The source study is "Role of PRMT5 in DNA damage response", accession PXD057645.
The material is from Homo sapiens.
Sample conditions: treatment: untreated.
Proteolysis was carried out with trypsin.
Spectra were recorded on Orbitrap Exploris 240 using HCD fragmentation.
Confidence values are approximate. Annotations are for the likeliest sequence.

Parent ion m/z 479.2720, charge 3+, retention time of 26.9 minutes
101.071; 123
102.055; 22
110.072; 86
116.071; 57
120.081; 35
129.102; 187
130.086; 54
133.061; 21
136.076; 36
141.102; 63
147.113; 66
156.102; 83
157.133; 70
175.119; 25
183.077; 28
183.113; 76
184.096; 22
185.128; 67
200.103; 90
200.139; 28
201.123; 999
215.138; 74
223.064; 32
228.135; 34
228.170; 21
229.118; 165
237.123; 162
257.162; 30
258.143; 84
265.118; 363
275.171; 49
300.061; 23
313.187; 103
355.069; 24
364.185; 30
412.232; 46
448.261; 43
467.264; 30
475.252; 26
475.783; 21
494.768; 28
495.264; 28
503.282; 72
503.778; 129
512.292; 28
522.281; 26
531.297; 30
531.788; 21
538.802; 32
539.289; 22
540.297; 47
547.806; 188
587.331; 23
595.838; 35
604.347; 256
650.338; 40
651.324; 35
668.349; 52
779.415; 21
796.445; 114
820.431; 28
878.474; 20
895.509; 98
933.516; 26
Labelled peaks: y1 at 147.11, y2 at 275.17, y3 at 412.23, y4 at 540.30, y5 at 668.35, y6 at 796.45, y7 at 895.51, y7^2 at 448.26, y8^2 at 512.29, y9^2 at 547.81, y10^2 at 604.35, b2 at 229.12, y1-H2O at 129.10, y1-NH3 at 130.09, y2-H2O at 257.16, y2-NH3 at 258.14, y4-H2O at 522.28, y5-NH3 at 651.32, y6-NH3 at 779.42, y7-NH3 at 878.47, y9-NH3^2 at 539.29, y10-NH3^2 at 595.84, a2 at 201.12, internal LA-CO at 157.13, internal LA at 185.13, internal AQ at 200.10, internal QV-CO at 200.14, internal QV at 228.14, internal VK at 228.17, internal LAQ at 313.19, imm Q at 101.07, imm H at 110.07
Best hit: DILAQVKQQHQK 99%
Calculated monoisotopic mass: 1434.7943 Da
Mass error: -0.1 ppm
Explained intensity: 66%
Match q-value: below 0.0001
Protein match: Insulin-like growth factor 2 mRNA-binding protein 1 (IGF2BP1, Q9NZI8)
Position in protein: 555-566